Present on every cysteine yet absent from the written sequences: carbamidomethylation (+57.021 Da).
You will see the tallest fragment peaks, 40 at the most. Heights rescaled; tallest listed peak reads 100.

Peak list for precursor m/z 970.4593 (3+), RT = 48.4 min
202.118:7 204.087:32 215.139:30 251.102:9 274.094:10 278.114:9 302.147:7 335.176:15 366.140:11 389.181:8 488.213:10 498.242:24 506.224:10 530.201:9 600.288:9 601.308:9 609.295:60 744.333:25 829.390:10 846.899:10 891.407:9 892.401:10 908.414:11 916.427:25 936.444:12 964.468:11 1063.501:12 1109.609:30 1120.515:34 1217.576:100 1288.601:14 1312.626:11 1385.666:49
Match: TIYNHDFKPSYGTPAPGFSSMLYGMK
Confidence: strong
Modified residues: none; Matched intensity: 75%; Protein match: Putative helicase MOV-10 (Mov10, P23249); Position in protein: 37-62; Protein's organism: Mus musculus
Marked peaks:
202.118 7 unknown
204.087 32 unknown
215.139 30 b2
251.102 9 internal SY
274.094 10 unknown
278.114 9 internal YN
302.147 7 unknown
335.176 15 y3
366.140 11 unknown
389.181 8 internal PGFS
488.213 10 unknown
498.242 24 y4
506.224 10 internal PSYGT
530.201 9 internal YNHD
600.288 9 y11-18(2+)
601.308 9 unknown
609.295 60 y11(2+)
744.333 25 b6
829.390 10 y7
846.899 10 b15(2+)
891.407 9 b7
892.401 10 unknown
908.414 11 unknown
916.427 25 y8
936.444 12 unknown
964.468 11 precursor-18(3+)
1063.501 12 y9
1109.609 30 unknown
1120.515 34 y10
1217.576 100 y11
1288.601 14 y12
1312.626 11 unknown
1385.666 49 y13

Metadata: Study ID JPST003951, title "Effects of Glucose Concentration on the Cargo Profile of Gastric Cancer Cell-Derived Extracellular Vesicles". The material is from Mus musculus. Conditions of this sample: strain: GAN-KP gastric cancer cells; material: extracellular vesicles from conditioned medium. The proteins had been digested by trypsin. Analysis was carried out on Q Exactive.